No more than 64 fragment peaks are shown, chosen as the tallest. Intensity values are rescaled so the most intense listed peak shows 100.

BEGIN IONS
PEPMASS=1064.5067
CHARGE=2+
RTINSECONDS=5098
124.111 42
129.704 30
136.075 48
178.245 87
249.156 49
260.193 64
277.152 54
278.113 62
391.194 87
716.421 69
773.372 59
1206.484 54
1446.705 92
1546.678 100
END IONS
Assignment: LYNYQDDENEKLIDDLK (confidence 90%)
Mods: none; Elemental formula: C93H142N22O35; Error: -0.9 ppm; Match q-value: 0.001; Precursor neutral mass: 2126.999 Da
Peak assignments:
260.193,y2+
716.421,y6+
1446.705,y12+
277.152,b2+
391.194,b3+
249.156,a2+
278.113,internal YN
136.075,imm. Y

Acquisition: Conditions of this sample: organism: Saccharomyces cerevisiae. Digestion enzyme: trypsin. Fragmentation: HCD.